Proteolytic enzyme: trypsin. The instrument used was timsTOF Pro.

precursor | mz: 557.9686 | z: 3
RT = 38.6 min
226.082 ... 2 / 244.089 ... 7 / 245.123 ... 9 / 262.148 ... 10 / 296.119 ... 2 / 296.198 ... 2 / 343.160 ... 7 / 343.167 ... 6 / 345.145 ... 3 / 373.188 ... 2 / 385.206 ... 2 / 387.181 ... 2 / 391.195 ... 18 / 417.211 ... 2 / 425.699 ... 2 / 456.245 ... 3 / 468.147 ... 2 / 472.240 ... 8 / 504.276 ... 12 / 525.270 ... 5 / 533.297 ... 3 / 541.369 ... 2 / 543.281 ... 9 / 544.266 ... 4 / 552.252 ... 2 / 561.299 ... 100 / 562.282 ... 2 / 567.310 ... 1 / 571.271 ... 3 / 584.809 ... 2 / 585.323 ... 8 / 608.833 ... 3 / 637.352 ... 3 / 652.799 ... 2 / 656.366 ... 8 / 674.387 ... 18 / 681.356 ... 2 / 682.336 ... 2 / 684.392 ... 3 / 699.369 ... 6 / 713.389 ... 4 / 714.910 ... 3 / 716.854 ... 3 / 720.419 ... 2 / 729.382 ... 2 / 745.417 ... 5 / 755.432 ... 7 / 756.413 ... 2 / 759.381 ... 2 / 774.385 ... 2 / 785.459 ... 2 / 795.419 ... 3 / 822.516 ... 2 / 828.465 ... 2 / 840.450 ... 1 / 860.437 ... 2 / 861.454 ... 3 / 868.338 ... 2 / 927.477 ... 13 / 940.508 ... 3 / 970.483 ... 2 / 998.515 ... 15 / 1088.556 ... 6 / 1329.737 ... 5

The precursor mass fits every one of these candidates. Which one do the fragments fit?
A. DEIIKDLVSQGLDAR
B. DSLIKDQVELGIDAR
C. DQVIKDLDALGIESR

C

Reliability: very strong
Matched peaks: y2 at 262.148, y3 at 391.195, y4 at 504.276, y5 at 561.299, y6 at 674.387, y7 at 745.417, y8 at 860.437, y10 at 1088.556, y11²⁺ at 608.833, y12 at 1329.737, y13²⁺ at 714.910, b2 at 244.089, b3 at 343.160, b4 at 456.245, b6 at 699.369, b8 at 927.477, b9 at 998.515, b11²⁺ at 584.809, y2-NH3 at 245.123, y3-H2O at 373.188, y5-H2O at 543.281, y5-NH3 at 544.266, y6-H2O at 656.366, b2-H2O at 226.082, b5-NH3 at 567.310, b6-H2O at 681.356, b6-NH3 at 682.336, b7-NH3 at 795.419, internal KDLD at 472.240